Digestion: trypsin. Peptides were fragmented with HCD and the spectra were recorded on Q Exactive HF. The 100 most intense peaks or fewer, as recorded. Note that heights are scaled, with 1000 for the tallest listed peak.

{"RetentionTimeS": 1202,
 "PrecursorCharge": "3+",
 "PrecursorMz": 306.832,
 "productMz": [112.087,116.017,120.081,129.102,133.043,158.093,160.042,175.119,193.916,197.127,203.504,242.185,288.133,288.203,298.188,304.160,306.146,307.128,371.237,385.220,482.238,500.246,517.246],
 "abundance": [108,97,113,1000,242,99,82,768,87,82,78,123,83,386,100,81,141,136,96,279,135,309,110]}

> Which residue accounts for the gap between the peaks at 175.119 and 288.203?
A gap of 113.084 fits leucine or isoleucine (L/I), residue mass 113.084.

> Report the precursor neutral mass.
917.474 Da [(m/z − 1.00728) × 3].

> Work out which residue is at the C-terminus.
Arginine, written R.

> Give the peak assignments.
| m/z | ion |
|---|---|
| 175.119 | y1+ +R |
| 288.203 | y2+ +L |
| 242.185 | b2+ +KL |
| 517.246 | b4+ +C[Carbamidomethyl]D |
| 158.093 | y1-NH3+ |
| 385.220 | y3-NH3+ |
| 500.246 | y4-NH3+ |
| 112.087 | immonium R-NH3 |
| 133.043 | immonium C(cam) |

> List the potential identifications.
KLC[Carbamidomethyl]DNLR
Certainty: high

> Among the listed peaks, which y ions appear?
y1 and y2.

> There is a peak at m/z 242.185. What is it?
The signal at m/z 242.185 corresponds to b2+, namely the first 2 residues (KL), charge 1+.